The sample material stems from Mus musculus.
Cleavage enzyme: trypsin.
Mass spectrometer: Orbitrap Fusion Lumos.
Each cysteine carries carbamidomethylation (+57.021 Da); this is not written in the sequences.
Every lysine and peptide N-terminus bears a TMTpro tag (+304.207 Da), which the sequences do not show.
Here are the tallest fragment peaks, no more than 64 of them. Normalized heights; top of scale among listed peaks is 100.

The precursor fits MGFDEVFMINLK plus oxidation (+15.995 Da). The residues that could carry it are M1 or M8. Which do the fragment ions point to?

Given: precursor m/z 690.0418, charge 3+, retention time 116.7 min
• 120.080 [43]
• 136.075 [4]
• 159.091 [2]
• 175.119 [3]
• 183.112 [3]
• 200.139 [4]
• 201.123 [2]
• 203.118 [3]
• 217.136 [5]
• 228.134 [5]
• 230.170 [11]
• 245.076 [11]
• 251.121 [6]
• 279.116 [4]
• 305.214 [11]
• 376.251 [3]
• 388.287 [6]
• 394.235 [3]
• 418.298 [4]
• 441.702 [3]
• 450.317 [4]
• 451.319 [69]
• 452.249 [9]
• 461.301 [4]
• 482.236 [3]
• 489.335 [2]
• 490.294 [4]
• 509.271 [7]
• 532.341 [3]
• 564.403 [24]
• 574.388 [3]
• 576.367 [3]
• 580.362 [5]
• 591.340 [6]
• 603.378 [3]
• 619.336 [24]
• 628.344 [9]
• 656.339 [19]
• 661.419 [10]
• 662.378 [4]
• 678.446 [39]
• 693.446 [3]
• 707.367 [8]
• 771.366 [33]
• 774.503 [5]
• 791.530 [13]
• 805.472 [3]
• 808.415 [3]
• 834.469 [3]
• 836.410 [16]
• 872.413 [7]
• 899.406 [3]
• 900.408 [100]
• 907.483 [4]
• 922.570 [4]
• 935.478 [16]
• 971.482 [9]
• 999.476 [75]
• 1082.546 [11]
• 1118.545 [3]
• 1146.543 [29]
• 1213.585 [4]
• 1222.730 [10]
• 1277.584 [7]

Assigned site M1: M[Oxidation]GFDEVFMINLK. Looking at b4+ at 771.366, b5+ at 900.408 and b6+ at 999.476, the match is with M1, not with M8.

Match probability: 99%
Explained peaks: 120.08 [imm(F)], 200.14 [IN-CO internal], 228.13 [IN internal], 245.08 [DE internal], 251.12 [FM-CO internal], 279.12 [FM internal], 305.21 [cleaved tag], 451.32 [y1+], 452.25 [b1+], 509.27 [b2+], 564.40 [y2+], 628.34 [a3+], 656.34 [b3+], 661.42 [y3-NH3+], 678.45 [y3+], 707.37 [b4-CH4SO+], 771.37 [b4+], 774.50 [y4-NH3+], 791.53 [y4+], 836.41 [b5-CH4SO+], 872.41 [a5+], 900.41 [b5+], 922.57 [y5+], 935.48 [b6-CH4SO+], 971.48 [a6+], 999.48 [b6+], 1082.55 [b7-CH4SO+], 1118.55 [a7+], 1146.54 [b7+], 1213.59 [b8-CH4SO+], 1277.58 [b8+]